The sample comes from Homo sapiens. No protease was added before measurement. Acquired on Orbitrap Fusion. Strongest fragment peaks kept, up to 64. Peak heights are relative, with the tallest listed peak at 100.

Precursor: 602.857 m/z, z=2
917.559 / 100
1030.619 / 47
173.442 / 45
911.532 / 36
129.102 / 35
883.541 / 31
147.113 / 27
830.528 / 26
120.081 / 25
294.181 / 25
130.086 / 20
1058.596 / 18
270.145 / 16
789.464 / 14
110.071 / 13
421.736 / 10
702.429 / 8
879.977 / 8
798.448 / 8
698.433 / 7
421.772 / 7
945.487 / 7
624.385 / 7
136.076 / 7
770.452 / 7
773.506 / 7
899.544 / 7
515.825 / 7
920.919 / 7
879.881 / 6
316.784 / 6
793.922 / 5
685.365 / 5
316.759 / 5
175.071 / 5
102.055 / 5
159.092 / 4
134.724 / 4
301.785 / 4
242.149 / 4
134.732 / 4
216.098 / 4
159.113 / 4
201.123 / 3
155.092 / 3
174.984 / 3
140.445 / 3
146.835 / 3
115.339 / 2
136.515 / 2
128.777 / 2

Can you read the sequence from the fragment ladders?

The precursor, m/z 602.857 with charge state 2+, has neutral mass 1203.699 Da.

y ladder, starting at 19.018 for water plus a proton, read from the C-terminus:
y1 147.113: +128.095 = K
y2 294.181: +147.068 = F
y(n) 773.506: +479.325 = unidentified residues
y(n) 830.528: +57.022 = G
y(n) 917.559: +87.031 = S
What is left from the last y ion to MH+: 287.15 = possibly M + R (order not shown)

b series, read from the N-terminus, beginning at a proton (1.007):
b2 175.071: +174.064 = possibly A + C, or S + S (order not shown)
b(n) 685.365: +510.294 = unidentified residues
b(n) 798.448: +113.083 = L/I
b(n) 911.532: +113.084 = L/I
b(n) 1058.596: +147.064 = F
From: last b ion; to: whole peptide (MH+ - H2O); difference: 128.10 = K

Between the cleavages of b 175.071 and y 917.559, by the precursor mass: 113.08 = L/I
Between the cleavages of b 685.365 and y 773.506, by the precursor mass: 253.16 = possibly P + R (order not shown)

These singly charged ions give only part of the sequence: {174.064}LSG{253.16}LLFK. Any L could be I.

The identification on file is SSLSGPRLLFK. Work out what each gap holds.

174.064 = SS (calculated 174.064)
253.16 = PR (calculated 253.154)
Peptide mass: 1203.698 Da (calculated).

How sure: 99%
Peaks accounted for:
ion	m/z
y1	147.113
y2	294.181
y6	773.506
y7	830.528
y8	917.559
y9 2+	515.825
b2	175.071
b7	685.365
b8	798.448
b9	911.532
b10	1058.596
y1-H2O	129.102
y1-NH3	130.086
y8-H2O	899.544
b3-H2O	270.145
a8	770.452
a9	883.541
int. SL	201.123
Imm-F	120.081